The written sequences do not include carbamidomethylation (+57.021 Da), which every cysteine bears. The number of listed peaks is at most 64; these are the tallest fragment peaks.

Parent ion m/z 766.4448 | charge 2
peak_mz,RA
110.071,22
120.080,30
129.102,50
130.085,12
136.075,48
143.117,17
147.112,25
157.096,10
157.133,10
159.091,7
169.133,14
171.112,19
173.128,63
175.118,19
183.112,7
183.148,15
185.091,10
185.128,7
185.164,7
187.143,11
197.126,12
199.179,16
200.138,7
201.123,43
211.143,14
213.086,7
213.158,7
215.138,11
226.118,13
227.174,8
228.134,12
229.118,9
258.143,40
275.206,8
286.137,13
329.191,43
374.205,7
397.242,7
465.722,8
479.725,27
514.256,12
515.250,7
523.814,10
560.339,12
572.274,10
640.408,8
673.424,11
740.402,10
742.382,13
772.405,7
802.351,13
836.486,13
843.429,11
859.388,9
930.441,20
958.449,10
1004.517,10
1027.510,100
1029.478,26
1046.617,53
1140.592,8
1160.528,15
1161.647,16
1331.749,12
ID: SLGLDPIYLGIDKK
Reliability: 0.90
Elemental formula: C71H118N16O21; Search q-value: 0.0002; Order taken from the database: S1-L2, P6-I7, G10-D12
Ion assignments: y1-H2O at 129.102, y1-NH3 at 130.085, Y immonium at 136.075, y1 at 147.112, a2 at 173.128, b2-H2O at 183.112, b2 at 201.123, b3 at 258.143, y2 at 275.206, int GLD at 286.137, int PIY at 374.205, y9(2+) at 523.814, y5 at 560.339, y6 at 673.424, y7 at 836.486, y9 at 1046.617, y10 at 1161.647, y12 at 1331.749
Likely co-fragmented peptide: CDKPVAMVGAMLPSTGLGADGPR [z=3] - y1 at 175.118, y3 at 329.191, y6 at 572.274, y8 at 742.382, b7 at 802.351, y9 at 843.429, b9 at 958.449, y11 at 1027.510, b10 at 1029.478, y12 at 1140.592, b11 at 1160.528

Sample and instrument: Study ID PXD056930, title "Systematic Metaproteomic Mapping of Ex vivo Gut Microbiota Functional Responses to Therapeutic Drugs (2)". Digestion was done with trypsin. How were the spectra acquired? On Orbitrap Exploris 480, using HCD.